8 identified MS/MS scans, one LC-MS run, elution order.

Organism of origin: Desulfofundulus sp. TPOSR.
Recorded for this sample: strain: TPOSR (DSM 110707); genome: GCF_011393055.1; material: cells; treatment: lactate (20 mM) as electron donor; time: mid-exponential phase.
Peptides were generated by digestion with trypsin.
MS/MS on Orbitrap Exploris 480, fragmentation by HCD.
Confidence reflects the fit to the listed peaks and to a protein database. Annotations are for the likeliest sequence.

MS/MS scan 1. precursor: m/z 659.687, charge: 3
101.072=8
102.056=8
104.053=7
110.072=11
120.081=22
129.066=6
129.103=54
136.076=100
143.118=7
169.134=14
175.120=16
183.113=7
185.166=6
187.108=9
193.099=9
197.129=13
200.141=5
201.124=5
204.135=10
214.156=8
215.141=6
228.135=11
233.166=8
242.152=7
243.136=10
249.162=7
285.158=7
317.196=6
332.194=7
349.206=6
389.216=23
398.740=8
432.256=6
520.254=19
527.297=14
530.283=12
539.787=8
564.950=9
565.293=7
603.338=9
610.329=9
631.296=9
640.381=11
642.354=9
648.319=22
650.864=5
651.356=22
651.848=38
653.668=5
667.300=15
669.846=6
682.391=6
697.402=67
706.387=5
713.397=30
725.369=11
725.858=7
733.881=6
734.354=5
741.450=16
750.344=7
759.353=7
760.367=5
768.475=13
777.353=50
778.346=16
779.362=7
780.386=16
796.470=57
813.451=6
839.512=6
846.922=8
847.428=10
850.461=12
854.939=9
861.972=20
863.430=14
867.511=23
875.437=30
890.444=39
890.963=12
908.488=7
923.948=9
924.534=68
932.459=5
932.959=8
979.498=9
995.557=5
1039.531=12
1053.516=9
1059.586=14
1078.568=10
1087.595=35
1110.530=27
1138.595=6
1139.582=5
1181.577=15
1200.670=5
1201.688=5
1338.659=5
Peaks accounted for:
ion	m/z
y_2 +KG	204.135
y_4 +GA	332.194
y_5 +G	389.216
y_6 +M	520.254
y_7 +Q	648.319
y_8 +E	777.353
y_9 +L	890.444
y_10 +Y	1053.516
y_11 +G	1110.530
y_12 +A	1181.577
b_4	527.297
b_5 +L	640.381
b_6 +G	697.402
b_6++	349.206
b_7 +V	796.470
b_7++	398.740
b_8 +A	867.511
b_9 +G	924.534
b_10 +Y	1087.595
b_11 +L	1200.670
y_2-NH3	187.108
y_7-NH3	631.296
y_8-H2O	759.353
a_7	768.475
a_8	839.512
p-H2O+++	653.668
internal AG	129.066
internal AK	200.141
internal LQ-CO	214.156
internal EL-CO	215.141
internal GVA	228.135
internal LQ	242.152
internal EL	243.136
internal GVAG	285.158
immonium Q	101.072
immonium E	102.056
immonium M	104.053
immonium Y	136.076
Shortlist:
- RLQELGVAGYLEQMGGAKG 0.90
Chemical formula: C85H141N25O27S | Monoisotopic mass: 1976.0149 Da | Stretches of unproven order: R1-E4, G16-A17, K18-G19

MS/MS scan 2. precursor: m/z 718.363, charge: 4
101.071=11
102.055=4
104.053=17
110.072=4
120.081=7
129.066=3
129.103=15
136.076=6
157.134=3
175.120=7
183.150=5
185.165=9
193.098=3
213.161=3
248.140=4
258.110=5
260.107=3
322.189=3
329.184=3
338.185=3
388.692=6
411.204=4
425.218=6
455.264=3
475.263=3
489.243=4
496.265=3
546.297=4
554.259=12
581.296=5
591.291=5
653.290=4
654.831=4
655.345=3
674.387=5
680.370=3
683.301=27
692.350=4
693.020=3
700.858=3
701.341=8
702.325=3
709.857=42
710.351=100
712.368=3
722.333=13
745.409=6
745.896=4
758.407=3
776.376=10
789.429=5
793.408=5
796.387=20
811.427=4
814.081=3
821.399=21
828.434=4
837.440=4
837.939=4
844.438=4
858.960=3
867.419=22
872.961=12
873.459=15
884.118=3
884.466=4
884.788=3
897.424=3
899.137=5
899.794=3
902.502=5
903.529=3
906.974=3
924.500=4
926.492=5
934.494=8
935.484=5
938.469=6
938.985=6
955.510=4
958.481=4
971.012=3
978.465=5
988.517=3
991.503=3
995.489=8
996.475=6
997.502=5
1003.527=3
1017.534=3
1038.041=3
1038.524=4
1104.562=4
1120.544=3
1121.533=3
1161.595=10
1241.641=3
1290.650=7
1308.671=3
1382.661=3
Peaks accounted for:
ion	m/z
y_1 +R	175.120
y_2 +Y	338.185
b_5	591.291
b_6 +M	722.333
b_7 +V	821.399
b_7++	411.204
b_8 +L	934.494
b_9 +G	991.503
b_9++	496.265
b_10 +E	1120.544
b_12 +GL	1290.650
b_14++ +KA	745.409
b_16++ +PS	837.440
b_17++ +A	872.961
y_16-NH3++	867.419
b_16-H2O++	828.434
a_7	793.408
immonium Q	101.071
immonium E	102.055
immonium M	104.053
immonium Y	136.076
b_16++ isotope	837.939
b_17++ isotope	873.459
Shortlist:
- RAYEAMVLGEGLKAPSAM(+15.99)QALEEAYR 0.90
Chemical formula: C124H200N34O40S2 | Monoisotopic mass: 2869.4102 Da | Stretches of unproven order: R1-A5, G11-L12, K13-A14, P15-S16, M18-A24

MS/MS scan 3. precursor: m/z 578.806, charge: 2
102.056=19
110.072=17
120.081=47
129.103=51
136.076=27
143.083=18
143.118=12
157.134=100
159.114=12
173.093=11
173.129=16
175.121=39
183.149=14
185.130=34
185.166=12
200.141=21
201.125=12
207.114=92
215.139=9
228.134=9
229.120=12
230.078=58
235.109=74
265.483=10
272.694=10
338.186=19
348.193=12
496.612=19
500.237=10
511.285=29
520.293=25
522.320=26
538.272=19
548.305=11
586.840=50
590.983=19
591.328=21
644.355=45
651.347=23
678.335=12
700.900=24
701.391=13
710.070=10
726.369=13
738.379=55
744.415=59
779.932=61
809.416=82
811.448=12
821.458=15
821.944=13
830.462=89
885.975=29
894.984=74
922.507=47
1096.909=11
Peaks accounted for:
ion	m/z
y_1 +R	175.121
y_2 +Y	338.186
y_4 +AE	538.272
y_5 +L	651.347
y_6 +S	738.379
y_7 +A	809.416
y_8 +L	922.507
b_2 +SF	235.109
b_3 +L	348.193
a_2	207.114
immonium E	102.056
immonium F	120.081
immonium Y	136.076
Shortlist:
- SFLASLAEYR 0.99
Chemical formula: C53H81N13O16 | Monoisotopic mass: 1155.5924 Da | Stretches of unproven order: S1-F2, A7-E8

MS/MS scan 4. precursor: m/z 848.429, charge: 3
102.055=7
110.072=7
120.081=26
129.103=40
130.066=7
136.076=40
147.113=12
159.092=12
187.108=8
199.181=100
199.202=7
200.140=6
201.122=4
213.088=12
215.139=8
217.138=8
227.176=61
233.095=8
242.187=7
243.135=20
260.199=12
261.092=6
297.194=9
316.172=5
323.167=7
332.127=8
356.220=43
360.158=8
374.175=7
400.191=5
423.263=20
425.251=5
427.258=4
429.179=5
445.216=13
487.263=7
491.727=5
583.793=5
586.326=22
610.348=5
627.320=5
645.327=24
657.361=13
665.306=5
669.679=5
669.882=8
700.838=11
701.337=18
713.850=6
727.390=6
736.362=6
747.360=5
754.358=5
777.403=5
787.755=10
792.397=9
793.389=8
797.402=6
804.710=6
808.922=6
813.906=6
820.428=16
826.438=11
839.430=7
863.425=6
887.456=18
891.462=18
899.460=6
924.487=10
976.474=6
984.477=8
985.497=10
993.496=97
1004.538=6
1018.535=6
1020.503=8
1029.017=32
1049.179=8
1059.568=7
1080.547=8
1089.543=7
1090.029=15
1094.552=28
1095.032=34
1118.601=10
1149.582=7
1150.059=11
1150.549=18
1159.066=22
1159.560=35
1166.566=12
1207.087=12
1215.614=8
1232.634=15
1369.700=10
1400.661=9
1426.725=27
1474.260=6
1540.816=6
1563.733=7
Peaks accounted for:
ion	m/z
y_1 +K	147.113
y_2 +L	260.199
y_3 +Y	423.263
y_4 +Y	586.326
y_5 +A	657.361
y_6 +Y	820.428
y_7 +A	891.462
y_8 +L	1004.538
y_9 +N	1118.601
y_10 +N	1232.634
y_11 +H	1369.700
y_12 +G	1426.725
y_12++	713.850
y_15++ +FSL	887.456
y_17++ +PD	993.496
y_18++ +A	1029.017
y_19++ +M	1094.552
y_20++ +E	1159.066
y_21++ +L	1215.614
b_2 +LL	227.176
b_3 +E	356.220
b_4 +M	487.263
y_1-H2O	129.103
y_2-H2O	242.187
y_17-H2O++	984.477
y_18-NH3++	1020.503
y_20-H2O++	1150.059
y_20-NH3++	1150.549
y_21-NH3++	1207.087
a_2	199.181
internal PD	213.088
internal LE-CO	215.139
internal EM-CO	233.095
internal LE	243.135
internal EM	261.092
internal EMA	332.127
internal PDF	360.158
internal LEM	374.175
internal LEMA	445.216
immonium E	102.055
immonium H	110.072
immonium F	120.081
immonium Y	136.076
y_20++ isotope	1159.560
Shortlist:
- LLEMAPDFSLGHNNLAYAYYLK 0.99
Chemical formula: C119H175N27O33S | Monoisotopic mass: 2542.2566 Da | Stretches of unproven order: P6-D7, F8-L10

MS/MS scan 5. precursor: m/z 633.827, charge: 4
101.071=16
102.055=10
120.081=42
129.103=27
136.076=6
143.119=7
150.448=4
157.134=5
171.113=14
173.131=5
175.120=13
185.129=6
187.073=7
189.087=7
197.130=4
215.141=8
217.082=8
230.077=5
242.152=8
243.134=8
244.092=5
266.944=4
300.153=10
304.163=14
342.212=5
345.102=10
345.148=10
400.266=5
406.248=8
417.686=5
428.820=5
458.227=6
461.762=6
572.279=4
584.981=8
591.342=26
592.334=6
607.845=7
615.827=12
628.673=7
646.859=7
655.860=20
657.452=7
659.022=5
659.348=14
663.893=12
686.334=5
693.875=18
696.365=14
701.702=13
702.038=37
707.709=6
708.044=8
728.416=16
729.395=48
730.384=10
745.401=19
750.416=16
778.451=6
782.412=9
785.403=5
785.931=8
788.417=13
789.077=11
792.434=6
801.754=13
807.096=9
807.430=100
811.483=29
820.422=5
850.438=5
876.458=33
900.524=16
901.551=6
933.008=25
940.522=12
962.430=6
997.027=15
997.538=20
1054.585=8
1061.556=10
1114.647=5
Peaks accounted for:
ion	m/z
y_1 +R	175.120
y_3 +PK	400.266
y_7	811.483
y_7++	406.248
y_8 +E	940.522
y_11++ +GAI	591.342
y_12++ +E	655.860
y_13++ +F	729.395
y_14++ +I	785.931
b_2 +SE	217.082
b_3 +Q	345.148
b_4 +I	458.227
b_5 +N	572.279
b_8 +FDQ	962.430
y_8-H2O++	461.762
y_12-H2O++	646.859
a_2	189.087
internal GAI	242.152
immonium Q	101.071
immonium E	102.055
immonium F	120.081
Shortlist:
- SEQINFDQIFEGAIEPGKEPKR 0.90
Chemical formula: C112H174N30O37 | Monoisotopic mass: 2531.2656 Da | Stretches of unproven order: S1-E2, F6-Q8, G12-I14, P16-E19, P20-K21

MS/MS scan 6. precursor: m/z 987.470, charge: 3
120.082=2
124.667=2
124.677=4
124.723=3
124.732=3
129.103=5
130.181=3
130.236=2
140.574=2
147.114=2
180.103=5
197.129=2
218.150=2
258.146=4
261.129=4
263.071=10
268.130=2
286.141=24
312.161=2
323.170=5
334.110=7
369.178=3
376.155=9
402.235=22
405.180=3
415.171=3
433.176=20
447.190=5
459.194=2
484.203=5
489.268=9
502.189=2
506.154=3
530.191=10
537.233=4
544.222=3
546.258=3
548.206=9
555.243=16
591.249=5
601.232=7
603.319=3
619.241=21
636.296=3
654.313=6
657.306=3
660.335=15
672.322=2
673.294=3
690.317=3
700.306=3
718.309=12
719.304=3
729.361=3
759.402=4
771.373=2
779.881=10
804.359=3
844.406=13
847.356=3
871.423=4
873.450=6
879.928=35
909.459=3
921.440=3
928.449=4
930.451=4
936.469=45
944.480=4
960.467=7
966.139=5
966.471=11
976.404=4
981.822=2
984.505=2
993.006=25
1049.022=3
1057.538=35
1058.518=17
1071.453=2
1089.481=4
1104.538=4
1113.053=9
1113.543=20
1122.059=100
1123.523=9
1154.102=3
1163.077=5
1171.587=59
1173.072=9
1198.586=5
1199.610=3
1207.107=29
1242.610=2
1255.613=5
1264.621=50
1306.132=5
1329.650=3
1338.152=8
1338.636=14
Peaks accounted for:
ion	m/z
y_1 +K	147.114
y_2 +A	218.150
y_4 +PS	402.235
y_5 +S	489.268
y_6 +N	603.319
y_7 +G	660.335
y_8 +V	759.402
y_9 +N	873.450
y_10 +A	944.480
y_11 +N	1058.518
y_14++ +NRE	729.361
y_15++ +T	779.881
y_16++ +E	844.406
y_17++ +A	879.928
y_18++ +L	936.469
y_19++ +I	993.006
y_20++ +E	1057.538
y_21++ +E	1122.059
y_22++ +V	1171.587
y_23++ +A	1207.107
y_24++ +D	1264.621
y_25++ +M(+15.99)	1338.152
b_3 +GDL	286.141
b_4 +M(+15.99)	433.176
b_5 +D	548.206
b_6 +A	619.241
b_7 +V	718.309
b_8 +E	847.356
b_9 +E	976.404
b_10 +I	1089.481
y_1-H2O	129.103
y_15-NH3++	771.373
y_17-NH3++	871.423
y_19-NH3++	984.505
y_20-NH3++	1049.022
y_21-H2O++	1113.053
y_21-NH3++	1113.543
y_22-NH3++	1163.077
y_23-NH3++	1198.586
y_24-H2O++	1255.613
y_25-CH4SO++	1306.132
b_3-H2O	268.130
b_4-CH4SO	369.178
b_4-H2O	415.171
b_5-CH4SO	484.203
b_5-H2O	530.191
b_6-CH4SO	555.243
b_6-H2O	601.232
b_7-CH4SO	654.313
b_7-H2O	700.306
a_3	258.146
a_4	405.180
a_6	591.249
a_7	690.317
p-CH4SO+++	966.139
internal LM(+15.99)	261.129
internal M(+15.99)D	263.071
internal M(+15.99)DA	334.110
internal DLM(+15.99)	376.155
internal LM(+15.99)DA	447.190
p-CH4SO+++ isotope	966.471
Shortlist:
- GDLM(+15.99)DAVEEILAETNRENANVGNSPSAK 0.99
Chemical formula: C120H198N36O49S | Monoisotopic mass: 2959.3829 Da | Stretches of unproven order: G1-L3, N15-E17, P25-S26

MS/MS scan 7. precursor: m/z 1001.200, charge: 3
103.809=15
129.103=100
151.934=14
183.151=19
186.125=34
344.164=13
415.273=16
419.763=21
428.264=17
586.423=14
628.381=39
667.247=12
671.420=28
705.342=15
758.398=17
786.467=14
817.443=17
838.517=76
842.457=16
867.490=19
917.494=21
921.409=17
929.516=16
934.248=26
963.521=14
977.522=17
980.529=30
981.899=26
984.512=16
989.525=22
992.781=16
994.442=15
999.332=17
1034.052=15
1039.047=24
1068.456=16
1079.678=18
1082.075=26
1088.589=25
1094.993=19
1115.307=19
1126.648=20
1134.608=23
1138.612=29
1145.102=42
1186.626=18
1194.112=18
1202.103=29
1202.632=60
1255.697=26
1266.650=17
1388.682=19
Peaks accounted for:
ion	m/z
y_7	705.342
y_9 +TD	921.409
y_18++	989.525
y_21++ +PVD	1145.102
y_22++ +N	1202.103
b_15++	867.490
b_23++	1255.697
y_7-H2O++	344.164
y_18-H2O++	980.529
Shortlist:
- LLDEKNPVDLDRLLVVTFTDAAAGEMR 0.90
Chemical formula: C131H217N35O43S | Monoisotopic mass: 3000.5590 Da | Stretches of unproven order: L1-K5, P7-D9, L10-V15, V16-F18, T19-D20, G24-R27

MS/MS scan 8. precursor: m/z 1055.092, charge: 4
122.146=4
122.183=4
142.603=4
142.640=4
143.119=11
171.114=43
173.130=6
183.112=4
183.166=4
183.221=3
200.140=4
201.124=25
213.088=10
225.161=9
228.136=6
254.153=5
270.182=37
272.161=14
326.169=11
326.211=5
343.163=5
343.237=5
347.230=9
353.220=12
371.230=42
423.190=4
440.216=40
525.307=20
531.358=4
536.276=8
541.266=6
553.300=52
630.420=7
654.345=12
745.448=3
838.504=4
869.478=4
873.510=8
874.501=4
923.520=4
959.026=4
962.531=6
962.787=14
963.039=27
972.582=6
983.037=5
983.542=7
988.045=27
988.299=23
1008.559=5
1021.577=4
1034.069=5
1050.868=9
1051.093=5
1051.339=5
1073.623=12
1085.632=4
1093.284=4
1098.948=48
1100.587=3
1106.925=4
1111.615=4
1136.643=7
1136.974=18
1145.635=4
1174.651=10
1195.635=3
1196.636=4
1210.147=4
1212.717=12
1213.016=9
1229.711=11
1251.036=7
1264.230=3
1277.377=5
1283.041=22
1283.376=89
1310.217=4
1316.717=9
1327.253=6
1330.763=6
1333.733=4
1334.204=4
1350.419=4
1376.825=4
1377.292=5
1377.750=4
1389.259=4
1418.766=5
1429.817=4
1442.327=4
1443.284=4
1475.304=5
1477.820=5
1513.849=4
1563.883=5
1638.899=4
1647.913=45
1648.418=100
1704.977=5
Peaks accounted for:
ion	m/z
y_3 +TVK	347.230
y_5 +AI	531.358
y_6 +V	630.420
y_7 +D	745.448
y_8 +Q	873.510
y_9 +V	972.582
y_10 +T	1073.623
y_12 +GV	1229.711
y_13 +T	1330.763
y_14 +V	1429.817
y_24++	1327.253
y_26++ +MV	1442.327
y_27++ +A	1477.820
y_29++ +TA	1563.883
y_31++ +PA	1647.913
y_31+++	1098.948
y_32+++ +I	1136.643
y_33+++ +N	1174.651
y_36+++ +PDI	1283.041
y_37+++ +T	1316.717
b_2 +VA	171.114
b_3 +V	270.182
b_4 +T	371.230
b_9	923.520
b_34+++	1196.636
y_31-H2O++	1638.899
b_4-H2O	353.220
a_2	143.119
a_4	343.237
internal AVT-H2O	254.153
internal AVT	272.161
internal PDI	326.169
internal DIN	343.163
internal PDIN	440.216
internal PDINI	553.300
y_32+++ isotope	1136.974
y_36+++ isotope	1283.376
y_31++ isotope	1648.418
Shortlist:
- VAVTPDINIPATAAMVQEQVKNRVLEVTGVTVQDVAITVK 0.99
Chemical formula: C185H318N50O59S | Monoisotopic mass: 4216.3141 Da | Stretches of unproven order: V1-A2, P5-I7, P10-A11, T12-A13, M15-V16, Q17-E26, G29-V30, A36-I37, T38-K40